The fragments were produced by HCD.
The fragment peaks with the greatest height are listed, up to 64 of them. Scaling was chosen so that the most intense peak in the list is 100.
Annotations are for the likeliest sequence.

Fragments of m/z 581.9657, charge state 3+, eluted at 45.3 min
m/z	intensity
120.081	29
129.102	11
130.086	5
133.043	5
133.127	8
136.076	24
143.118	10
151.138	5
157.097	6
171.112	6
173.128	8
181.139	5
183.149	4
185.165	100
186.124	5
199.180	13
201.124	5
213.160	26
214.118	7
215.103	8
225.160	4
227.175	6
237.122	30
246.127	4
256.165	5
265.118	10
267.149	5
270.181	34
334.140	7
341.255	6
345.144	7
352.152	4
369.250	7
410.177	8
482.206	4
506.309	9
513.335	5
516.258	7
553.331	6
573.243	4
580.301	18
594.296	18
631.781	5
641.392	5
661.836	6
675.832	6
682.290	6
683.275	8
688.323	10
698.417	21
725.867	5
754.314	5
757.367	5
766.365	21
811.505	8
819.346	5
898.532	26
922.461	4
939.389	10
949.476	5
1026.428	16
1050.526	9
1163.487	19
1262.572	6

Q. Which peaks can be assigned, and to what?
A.
int(VG-CO) 129.10
Imm-Y 136.08
int(VG) 157.10
a(2) 185.17
b(2) 213.16
int(VGV) 256.17
b(3) 270.18
a(4) 341.26
y(2) 345.14
b(4) 369.25
int(HSGQ) 410.18
y(3) 482.21
y(11)-H2O²⁺ 573.24
y(12)²⁺ 631.78
y(6) 683.28
y(13)²⁺ 688.32
y(7) 754.31
y(15)-H2O²⁺ 757.37
y(15)²⁺ 766.37
y(9) 939.39
y(10) 1026.43
y(11) 1163.49

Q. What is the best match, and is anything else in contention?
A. LVGVLVHSGQASGGHYY
Match confidence: 0.99

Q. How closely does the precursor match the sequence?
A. Calculated m/z: 581.9653; error: +0.7 ppm.